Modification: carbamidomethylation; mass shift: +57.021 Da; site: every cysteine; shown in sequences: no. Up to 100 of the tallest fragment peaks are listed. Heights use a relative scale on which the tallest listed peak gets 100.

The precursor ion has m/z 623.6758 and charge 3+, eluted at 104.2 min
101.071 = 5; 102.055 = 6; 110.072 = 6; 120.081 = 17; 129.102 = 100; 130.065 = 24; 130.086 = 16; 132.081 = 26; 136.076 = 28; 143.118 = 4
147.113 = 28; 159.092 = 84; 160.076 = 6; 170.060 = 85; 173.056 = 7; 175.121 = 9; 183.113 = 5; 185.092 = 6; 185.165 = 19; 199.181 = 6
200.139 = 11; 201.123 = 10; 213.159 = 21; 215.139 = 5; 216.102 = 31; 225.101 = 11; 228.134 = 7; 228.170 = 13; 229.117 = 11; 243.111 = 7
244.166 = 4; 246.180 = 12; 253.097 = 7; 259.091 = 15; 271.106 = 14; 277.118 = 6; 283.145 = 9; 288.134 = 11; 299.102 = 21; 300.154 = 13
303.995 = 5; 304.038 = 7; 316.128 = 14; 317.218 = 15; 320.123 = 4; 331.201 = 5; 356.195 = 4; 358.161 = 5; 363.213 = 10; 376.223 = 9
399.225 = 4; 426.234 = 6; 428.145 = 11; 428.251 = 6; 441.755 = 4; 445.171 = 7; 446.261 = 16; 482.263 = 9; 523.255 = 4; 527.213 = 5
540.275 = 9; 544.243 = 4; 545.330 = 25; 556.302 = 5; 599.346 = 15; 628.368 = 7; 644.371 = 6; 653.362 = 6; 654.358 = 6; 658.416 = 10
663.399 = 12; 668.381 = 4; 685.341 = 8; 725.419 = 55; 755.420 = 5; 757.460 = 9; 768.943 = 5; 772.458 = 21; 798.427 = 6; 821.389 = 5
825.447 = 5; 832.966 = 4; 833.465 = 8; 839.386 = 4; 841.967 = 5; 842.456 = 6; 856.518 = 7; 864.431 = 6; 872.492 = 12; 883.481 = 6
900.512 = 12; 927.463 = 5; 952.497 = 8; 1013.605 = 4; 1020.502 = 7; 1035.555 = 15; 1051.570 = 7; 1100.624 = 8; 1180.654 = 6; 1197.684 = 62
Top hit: WEEVKPSLQNIVEAVK
Estimated probability: 99%
Monoisotopic mass: 1868.0044 Da; Precursor mass error: +0.6 ppm; Matched intensity: 46%; Bonds covered: 15 of 15; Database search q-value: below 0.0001; Protein match: 5-methyltetrahydropteroyltriglutamate--homocysteine S-methyltransferase (metE, A0AAI8QHW5); Position in protein: 732-747; Order taken from the database: none
Peak annotations: 101.071 = immonium Q, 102.055 = immonium E, 129.102 = y1-H2O, 130.086 = y1-NH3, 147.113 = y1, 159.092 = immonium W, 228.170 = y2-H2O, 246.180 = y2, 288.134 = a2, 300.154 = internal VEA, 316.128 = b2, 317.218 = y3, 356.195 = internal LQN, 358.161 = internal EEV, 399.225 = internal VEAV, 426.234 = internal PSLQ, 428.251 = y4-H2O, 441.755 = y8-H2O 2+, 445.171 = b3, 446.261 = y4, 540.275 = b9-H2O 2+, 544.243 = b4, 545.330 = y5, 599.346 = y11 2+, 653.362 = internal PSLQNI, 658.416 = y6, 663.399 = y12 2+, 755.420 = y7-NH3, 768.943 = y14-NH3 2+, 772.458 = y7, 832.966 = y15-H2O 2+, 833.465 = y15-NH3 2+, 839.386 = b7-NH3, 841.967 = y15 2+, 883.481 = y8-NH3, 900.512 = y8, 1013.605 = y9, 1100.624 = y10, 1180.654 = y11-NH3, 1197.684 = y11
Further peaks fit a co-eluting peptide: VLYFPPSLSPK, 2+, precursor 624.36. Ions: 213.159 = b2, 244.166 = y2, 376.223 = b3, 628.368 = y6, 725.419 = y7, 872.492 = y8, 1035.555 = y9

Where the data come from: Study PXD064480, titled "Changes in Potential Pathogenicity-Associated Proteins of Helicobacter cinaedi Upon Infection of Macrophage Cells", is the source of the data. Derived from Helicobacter cinaedi CCUG 18818 = ATCC BAA-847. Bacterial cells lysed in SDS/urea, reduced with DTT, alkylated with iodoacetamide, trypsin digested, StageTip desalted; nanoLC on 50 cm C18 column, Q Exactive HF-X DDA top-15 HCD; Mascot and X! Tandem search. Experimental condition: strain: ATCC BAA-847. Proteins were subjected to digestion with trypsin.